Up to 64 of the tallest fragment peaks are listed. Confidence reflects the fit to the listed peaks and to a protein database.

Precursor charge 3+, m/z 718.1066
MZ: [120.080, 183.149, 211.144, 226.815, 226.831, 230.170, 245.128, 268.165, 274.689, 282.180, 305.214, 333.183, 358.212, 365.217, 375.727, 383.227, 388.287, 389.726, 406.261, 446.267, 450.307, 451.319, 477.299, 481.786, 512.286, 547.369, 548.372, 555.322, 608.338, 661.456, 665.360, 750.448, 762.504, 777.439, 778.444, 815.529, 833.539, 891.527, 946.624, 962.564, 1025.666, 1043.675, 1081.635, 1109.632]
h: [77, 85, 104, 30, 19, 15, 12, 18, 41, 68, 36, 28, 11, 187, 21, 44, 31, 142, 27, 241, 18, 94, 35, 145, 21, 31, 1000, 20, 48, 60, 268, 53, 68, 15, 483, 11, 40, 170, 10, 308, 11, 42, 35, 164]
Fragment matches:
y2 548.372
b5 778.444
b7 962.564
b4 665.360
b6 891.527
b8 1109.632
internal PL 211.144
y1 451.319
internal PL-28 183.149
F immonium 120.080
y4 762.504
internal PLA 282.180
y3 661.456
a5 750.448
b3 608.338
internal PLAT 383.227
y7 1043.675
y2(2+) 274.689
y5 833.539
tag ion 305.214
b2 477.299
a8 1081.635
b1 406.261
internal FP 245.128
internal FPL 358.212
y7-18 1025.666
y5-18 815.529
y6 946.624
Interpretation: [+304.2071]-TAMGILAFPLATLPK[+304.2071]
Match probability: 99%
Elemental formula: C89[13C]14H172N18[15N]4O24S
Explained intensity: 78%
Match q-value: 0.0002
Observed mass: 2151.298 Da
Stretches of unproven order: none

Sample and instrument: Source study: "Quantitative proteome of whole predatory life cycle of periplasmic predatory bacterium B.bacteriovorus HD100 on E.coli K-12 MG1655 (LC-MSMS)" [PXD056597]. The sample derives from Bdellovibrio bacteriovorus HD100. The protease here was trypsin. The peptides were measured on Orbitrap Fusion Lumos.